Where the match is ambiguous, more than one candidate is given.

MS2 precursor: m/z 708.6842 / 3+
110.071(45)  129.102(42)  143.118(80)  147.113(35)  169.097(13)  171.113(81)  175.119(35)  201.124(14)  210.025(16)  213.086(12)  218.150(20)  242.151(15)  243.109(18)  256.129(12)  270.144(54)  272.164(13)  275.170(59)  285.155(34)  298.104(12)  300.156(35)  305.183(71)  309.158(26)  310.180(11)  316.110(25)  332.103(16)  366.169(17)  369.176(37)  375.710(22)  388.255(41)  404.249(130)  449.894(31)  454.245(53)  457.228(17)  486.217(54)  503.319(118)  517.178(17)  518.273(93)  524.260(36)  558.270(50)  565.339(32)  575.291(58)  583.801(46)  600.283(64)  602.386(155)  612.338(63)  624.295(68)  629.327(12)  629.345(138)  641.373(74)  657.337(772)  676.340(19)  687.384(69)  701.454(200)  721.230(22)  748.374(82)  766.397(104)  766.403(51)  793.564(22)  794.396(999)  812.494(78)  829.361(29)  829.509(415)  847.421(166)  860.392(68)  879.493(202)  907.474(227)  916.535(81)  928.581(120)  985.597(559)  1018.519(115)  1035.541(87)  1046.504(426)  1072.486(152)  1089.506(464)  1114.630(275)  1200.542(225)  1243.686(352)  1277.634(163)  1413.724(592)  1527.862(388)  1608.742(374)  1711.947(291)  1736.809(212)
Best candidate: (+27.99)-MREIVHIQGGQC(+57.02)GNQIGAK (leaning, 65%) / other (doubtful, 35%)
Peak labels: y1 at 147.113, y2 at 218.150, y3 at 275.170, y4 at 388.255, y7 at 687.384, y8 at 847.421, y11 at 1089.506, b4 at 558.270, b5 at 657.337, b6 at 794.396, b7 at 907.474, b7++ at 454.245, b8 at 1035.541, b8++ at 518.273, b10++ at 575.291, b11 at 1277.634, b14 at 1608.742, b15 at 1736.809, y1-H2O at 129.102, y2-NH3 at 201.124, y11-NH3 at 1072.486, y12-NH3 at 1200.542, b8-NH3 at 1018.519, b15-NH3++ at 860.392, a5 at 629.345, a6 at 766.403, internal IG-CO at 143.118, internal IG at 171.113, internal IQ at 242.151, internal NQ at 243.109, internal C(+57.02)GN at 332.103, imm H at 110.071

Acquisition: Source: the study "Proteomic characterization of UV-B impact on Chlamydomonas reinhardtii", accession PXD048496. Sampled organism(s): Chlamydomonas reinhardtii. Conditions of this sample: material: cells, membrane-enriched pellet; treatment: UV-B; time: 16 h; medium: High Salt Medium. The digesting enzyme was trypsin. MS instrument: Q Exactive HF.